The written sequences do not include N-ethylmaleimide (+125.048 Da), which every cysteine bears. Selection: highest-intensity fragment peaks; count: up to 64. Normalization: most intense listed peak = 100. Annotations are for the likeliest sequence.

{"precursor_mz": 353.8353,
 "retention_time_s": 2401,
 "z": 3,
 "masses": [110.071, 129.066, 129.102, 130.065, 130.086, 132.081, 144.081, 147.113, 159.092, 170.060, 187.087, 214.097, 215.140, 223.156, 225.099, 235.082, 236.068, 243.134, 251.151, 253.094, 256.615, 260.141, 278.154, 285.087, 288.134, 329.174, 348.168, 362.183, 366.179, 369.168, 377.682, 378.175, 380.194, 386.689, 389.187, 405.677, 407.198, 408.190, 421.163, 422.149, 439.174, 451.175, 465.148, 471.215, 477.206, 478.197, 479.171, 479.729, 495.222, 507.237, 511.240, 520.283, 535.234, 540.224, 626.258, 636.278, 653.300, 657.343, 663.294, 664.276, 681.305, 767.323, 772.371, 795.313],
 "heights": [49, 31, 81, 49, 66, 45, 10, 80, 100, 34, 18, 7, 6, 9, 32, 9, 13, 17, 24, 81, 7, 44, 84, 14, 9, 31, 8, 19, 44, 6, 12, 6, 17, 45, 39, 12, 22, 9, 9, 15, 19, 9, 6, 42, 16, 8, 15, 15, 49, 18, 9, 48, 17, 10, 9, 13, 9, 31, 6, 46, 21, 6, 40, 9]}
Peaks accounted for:
mz,ion
147.113,y1
278.154,y2
407.198,y3
520.283,y4
657.343,y5
329.174,y5++
772.371,y6
386.689,y6++
479.729,y7++
288.134,b2
540.224,b4
129.102,y1-H2O
130.086,y1-NH3
389.187,y3-H2O
377.682,y6-H2O++
378.175,y6-NH3++
471.215,y7-NH3++
260.141,a2
215.140,LE-CO internal
223.156,HL-CO internal
225.099,DH-CO internal
243.134,LE internal
251.151,HL internal
253.094,DH internal
362.183,HLE-H2O internal
366.179,DHL internal
380.194,HLE internal
439.174,WDH internal
495.222,DHLE internal
511.240,HLEM internal
110.071,imm. H
159.092,imm. W
Possible peptides:
1) TWDHLEMK (very high, 99%)
Modified residues: none | Formula: C47H70N12O14S | Precursor error: -1.4 ppm | Explained intensity: 70% | Bond coverage: 7 of 7 | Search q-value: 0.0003 | Taxon: Rhodotorula toruloides | Measured neutral mass: 1058.484 Da | Order not shown by the fragments: none

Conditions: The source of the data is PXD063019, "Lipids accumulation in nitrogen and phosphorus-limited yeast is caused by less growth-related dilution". Species listed for the study: Yarrowia lipolytica and Rhodotorula toruloides. The study tests whether lipid accumulation in nitrogen- or phosphorus-limited oleaginous yeasts comes from higher lipid biosynthetic flux or from less dilution by growth, using 13C-glucose tracing and quantitative proteomics in Rhodotorula toruloides and Yarrowia lipolytica. These runs are label-free, absolute-quantification proteomics of R. toruloides lysate spiked with the UPS2 standard and fractionated by reverse-phase HPLC. Conditions of this sample: strain: IFO0880; material: cells; method: label-free data-dependent acquisition, Orbitrap Fusion Lumos. Proteins were cut into peptides with trypsin. Precursors were fragmented using HCD.